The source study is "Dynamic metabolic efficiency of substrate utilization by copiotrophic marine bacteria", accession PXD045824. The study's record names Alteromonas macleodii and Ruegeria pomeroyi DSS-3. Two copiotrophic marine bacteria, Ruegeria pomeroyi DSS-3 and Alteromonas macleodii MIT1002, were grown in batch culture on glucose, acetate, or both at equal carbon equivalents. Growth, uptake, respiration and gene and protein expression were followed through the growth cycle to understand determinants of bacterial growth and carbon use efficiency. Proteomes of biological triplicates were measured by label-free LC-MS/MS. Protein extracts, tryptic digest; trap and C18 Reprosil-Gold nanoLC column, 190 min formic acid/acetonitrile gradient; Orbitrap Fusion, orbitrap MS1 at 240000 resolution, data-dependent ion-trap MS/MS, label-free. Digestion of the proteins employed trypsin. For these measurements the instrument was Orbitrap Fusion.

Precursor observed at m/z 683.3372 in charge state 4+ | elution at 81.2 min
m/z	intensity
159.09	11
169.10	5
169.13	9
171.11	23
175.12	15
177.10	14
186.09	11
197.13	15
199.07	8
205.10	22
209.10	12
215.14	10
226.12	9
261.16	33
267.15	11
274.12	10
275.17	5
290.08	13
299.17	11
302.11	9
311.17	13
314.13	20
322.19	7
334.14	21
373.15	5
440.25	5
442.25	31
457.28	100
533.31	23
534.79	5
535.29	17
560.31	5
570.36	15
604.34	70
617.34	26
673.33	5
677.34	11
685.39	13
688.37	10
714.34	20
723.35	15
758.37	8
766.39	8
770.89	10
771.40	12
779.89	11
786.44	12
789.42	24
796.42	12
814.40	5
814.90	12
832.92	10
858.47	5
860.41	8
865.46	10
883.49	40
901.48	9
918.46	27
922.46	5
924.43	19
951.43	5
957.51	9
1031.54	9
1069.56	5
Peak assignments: Imm-W at 159.09; b2 at 171.11; y2 at 261.16; b3 at 299.17; internal-PVN at 311.17; internal-PTD at 314.13; y4-NH3 at 440.25; y8++ at 442.25; y4 at 457.28; y5 at 570.36; y6 at 685.39; b14-H2O++ at 714.34; b14++ at 723.35; internal-PWLHHS at 758.37; b15-H2O++ at 770.89; b15++ at 779.89; y7 at 786.44; y8 at 883.49; b17++ at 924.43
Call: LGQSSPWLHHSGGTIC[+57.0215]EPTDIPVNK (90%)
Mods: carbamidomethylation on C16; Formula: C119H184N34O38S; Calculated monoisotopic mass: 2729.3231 Da; Intensity explained: 42%; Bonds covered: 10 of 24; Protein match: Methyltransferase (SPO0167, Q5LWW8); Residues: 164-188; Protein's organism: Ruegeria pomeroyi
Probably mixed in: GFEIETAGSVAAGR/2 at m/z 682.84, with y1 at 175.12; b2 at 205.10; b3 at 334.14; y6 at 560.31; y7 at 617.34; y8 at 688.37; y9 at 789.42; y11 at 1031.54